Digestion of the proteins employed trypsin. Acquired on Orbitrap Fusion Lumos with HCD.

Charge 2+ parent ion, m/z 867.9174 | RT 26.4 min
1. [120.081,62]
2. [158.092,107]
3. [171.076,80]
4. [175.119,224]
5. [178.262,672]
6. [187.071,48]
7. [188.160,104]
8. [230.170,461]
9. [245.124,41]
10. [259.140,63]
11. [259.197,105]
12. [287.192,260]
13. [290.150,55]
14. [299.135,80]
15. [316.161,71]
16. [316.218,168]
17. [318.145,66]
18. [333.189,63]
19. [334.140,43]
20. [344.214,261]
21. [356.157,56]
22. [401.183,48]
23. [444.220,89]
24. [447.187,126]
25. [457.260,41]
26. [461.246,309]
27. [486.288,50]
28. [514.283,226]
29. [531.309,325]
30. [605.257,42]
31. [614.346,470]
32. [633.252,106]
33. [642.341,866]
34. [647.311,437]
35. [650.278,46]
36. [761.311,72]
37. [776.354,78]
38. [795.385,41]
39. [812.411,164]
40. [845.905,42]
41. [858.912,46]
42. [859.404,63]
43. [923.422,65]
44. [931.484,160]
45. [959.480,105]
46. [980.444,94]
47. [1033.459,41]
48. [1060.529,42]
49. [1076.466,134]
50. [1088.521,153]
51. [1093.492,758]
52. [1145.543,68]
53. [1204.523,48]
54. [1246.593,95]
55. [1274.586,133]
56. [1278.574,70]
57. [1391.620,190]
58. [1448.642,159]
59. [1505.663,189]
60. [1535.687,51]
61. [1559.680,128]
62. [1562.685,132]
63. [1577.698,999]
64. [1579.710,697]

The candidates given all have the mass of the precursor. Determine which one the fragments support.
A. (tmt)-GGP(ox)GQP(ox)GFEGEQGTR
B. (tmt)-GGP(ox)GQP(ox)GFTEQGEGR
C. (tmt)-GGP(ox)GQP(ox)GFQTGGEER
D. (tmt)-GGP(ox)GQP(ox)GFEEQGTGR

A. b and y ions matched in the spectrum: 21 for A, 16 for B, 15 for C and 18 for D.

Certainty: 90%
Peak labels: 642.34 [b5] | 1093.49 [y10] | 614.35 [a5] | 230.17 [cleaved tag] | 647.31 [y6] | 461.25 [y4] | 344.21 [b2] | 287.19 [b1] | 514.28 [b4] | 175.12 [y1] | 1391.62 [y13] | 316.22 [a2] | 812.41 [b7] | 931.48 [a8] | 1448.64 [y14] | 1088.52 [b9] | 1076.47 [y10-17] | 1274.59 [b11] | 447.19 [int(P(ox)GFE)] | 158.09 [y1-17] | 633.25 [int(P(ox)GFEGE)] | 259.20 [a1] | 959.48 [b8] | 1246.59 [a11] | 980.44 [y9] | 444.22 [y4-17] | 171.08 [int(GP(ox))] | 299.14 [int(P(ox)GQ)] | 776.35 [y7] | 316.16 [y3-17] | 1278.57 [y12] | 1145.54 [b10] | 318.15 [int(P(ox)GF)] | 923.42 [y8] | 259.14 [y2-17] | 859.40 [precursor-17^2+] | 333.19 [y3] | 120.08 [immonium F] | 356.16 [int(GP(ox)GQ)] | 486.29 [a4] | 1204.52 [y11-17] | 187.07 [int(EG)] | 858.91 [precursor-18^2+] | 334.14 [int(GFE)] | 1060.53 [a9] | 457.26 [b3] | 795.39 [b7-17]